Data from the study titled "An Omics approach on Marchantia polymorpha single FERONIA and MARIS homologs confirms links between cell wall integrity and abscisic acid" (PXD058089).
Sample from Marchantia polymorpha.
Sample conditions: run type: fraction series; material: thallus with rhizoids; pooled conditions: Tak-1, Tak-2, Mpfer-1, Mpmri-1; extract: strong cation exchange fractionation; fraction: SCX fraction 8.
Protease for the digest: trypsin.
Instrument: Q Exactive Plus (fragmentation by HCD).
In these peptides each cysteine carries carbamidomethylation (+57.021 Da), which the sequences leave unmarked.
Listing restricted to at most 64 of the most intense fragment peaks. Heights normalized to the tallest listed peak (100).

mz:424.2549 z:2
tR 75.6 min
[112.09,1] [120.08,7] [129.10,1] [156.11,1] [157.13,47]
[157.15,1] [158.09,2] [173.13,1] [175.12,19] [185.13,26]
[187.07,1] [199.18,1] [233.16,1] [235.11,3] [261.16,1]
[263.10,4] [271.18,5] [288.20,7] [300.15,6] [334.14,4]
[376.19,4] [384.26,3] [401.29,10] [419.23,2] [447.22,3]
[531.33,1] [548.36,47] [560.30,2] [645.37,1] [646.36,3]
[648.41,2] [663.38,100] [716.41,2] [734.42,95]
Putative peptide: IADFLLR
Confidence: 0.99
Theoretical neutral mass: 846.4963 Da
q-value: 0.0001
Order taken from the database: none
Explained peaks: 112.09: Imm-R-17; 120.08: Imm-F; 157.13: a2; 158.09: y1-17; 175.12: y1; 185.13: b2; 187.07: internal-AD; 233.16: internal-FL-28; 235.11: internal-DF-28; 261.16: internal-FL; 263.10: internal-DF; 271.18: y2-17; 288.20: y2; 300.15: b3; 334.14: internal-ADF; 376.19: internal-DFL; 384.26: y3-17; 401.29: y3; 419.23: a4; 447.22: b4; 531.33: y4-17; 548.36: y4; 560.30: b5; 645.37: y5-18; 646.36: y5-17; 663.38: y5; 716.41: y6-18; 734.42: y6